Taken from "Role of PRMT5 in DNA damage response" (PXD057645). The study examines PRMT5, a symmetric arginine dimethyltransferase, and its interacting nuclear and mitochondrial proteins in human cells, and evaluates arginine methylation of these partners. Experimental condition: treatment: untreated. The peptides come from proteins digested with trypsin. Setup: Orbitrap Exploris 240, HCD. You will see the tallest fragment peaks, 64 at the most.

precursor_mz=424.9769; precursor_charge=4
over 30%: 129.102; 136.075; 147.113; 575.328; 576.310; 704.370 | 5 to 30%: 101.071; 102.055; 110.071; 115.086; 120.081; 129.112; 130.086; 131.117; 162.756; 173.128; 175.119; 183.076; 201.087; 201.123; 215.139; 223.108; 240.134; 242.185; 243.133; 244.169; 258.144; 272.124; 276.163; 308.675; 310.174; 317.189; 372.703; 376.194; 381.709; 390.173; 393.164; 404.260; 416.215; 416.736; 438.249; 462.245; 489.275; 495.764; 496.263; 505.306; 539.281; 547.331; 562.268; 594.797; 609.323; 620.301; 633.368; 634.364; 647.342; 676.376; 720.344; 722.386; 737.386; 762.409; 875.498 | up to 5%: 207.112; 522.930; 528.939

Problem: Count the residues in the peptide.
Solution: 14 residues long.

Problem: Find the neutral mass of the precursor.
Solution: That works out to 1695.878 Da: (m/z − 1.00728) × 4.

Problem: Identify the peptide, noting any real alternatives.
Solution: LKYSQSDLEQTKTR (99%)

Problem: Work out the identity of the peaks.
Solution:
175.119: y1
276.163: y2
404.260: y3
505.306: y4
633.368: y5
317.189: y5^2+
762.409: y6
381.709: y6^2+
875.498: y7
438.249: y7^2+
495.764: y8^2+
539.281: y9^2+
242.185: b2
308.675: y5-17^2+
372.703: y6-18^2+
594.797: y10-17^2+
101.071: imm Q
102.055: imm E
129.112: imm R
136.075: imm Y

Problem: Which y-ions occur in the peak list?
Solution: y1, y2, y3, y4, y5, y6, y7, y8 and y9.

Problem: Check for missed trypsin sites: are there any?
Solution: It contains 2, located after K2 and K12.

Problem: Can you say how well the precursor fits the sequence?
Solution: The mass error is -0.4 ppm, as the calculated m/z is 424.9771.

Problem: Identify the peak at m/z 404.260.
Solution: m/z 404.260 corresponds to y3, i.e. the last 3 residues (KTR), charge 1+.